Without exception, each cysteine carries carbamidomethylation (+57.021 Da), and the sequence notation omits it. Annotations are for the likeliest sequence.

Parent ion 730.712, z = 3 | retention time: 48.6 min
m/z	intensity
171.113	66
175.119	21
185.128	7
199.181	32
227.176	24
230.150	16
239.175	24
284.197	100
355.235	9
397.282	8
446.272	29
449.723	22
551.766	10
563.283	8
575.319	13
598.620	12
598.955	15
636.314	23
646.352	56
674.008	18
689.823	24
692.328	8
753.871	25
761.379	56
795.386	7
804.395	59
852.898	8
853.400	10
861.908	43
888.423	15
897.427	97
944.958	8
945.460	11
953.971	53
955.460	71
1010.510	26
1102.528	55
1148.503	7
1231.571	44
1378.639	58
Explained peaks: b2 at 171.113; y1 at 175.119; int LA at 185.128; int IL-28 at 199.181; int IL at 227.176; int TK at 230.150; b3 at 284.197; b4 at 397.282; y4 at 446.272; y8^2 at 449.723; y10^2 at 551.766; y5 at 575.319; y17^3 at 636.314; y6 at 646.352; y18^3 at 674.008; y12^2 at 689.823; y13^2 at 753.871; y7 at 761.379; y14-18^2 at 795.386; y14^2 at 804.395; y15-18^2 at 852.898; y15-17^2 at 853.400; y15^2 at 861.908; y16-18^2 at 888.423; y16^2 at 897.427; y17-18^2 at 944.958; y17-17^2 at 945.460; y17^2 at 953.971; y9 at 955.460; y18^2 at 1010.510; y10 at 1102.528; y11 at 1231.571; y12 at 1378.639
Candidate: GILLADTKFEFGHDAEGTLR
Conf.: confident, 99%
Lower-ranked matches: n/a
Mods: none; Calculated mass: 2189.1117 Da; Cleavages seen: 16 of 19; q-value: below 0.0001; Source protein: Phosphoribosylaminoimidazole-succinocarboxamide synthase (purC, Q0RB96); Protein positions: 202-221; Taxon: Frankia alni; Precursor neutral mass: 2189.114 Da; Residues the ladder does not order: G1-I2, G17-L19

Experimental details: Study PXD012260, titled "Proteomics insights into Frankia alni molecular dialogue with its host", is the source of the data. Taxon: Frankia alni ACN14a. Recorded for this sample: strain: ACN14a. Proteolysis was carried out with trypsin. What were the spectra measured on? Q Exactive.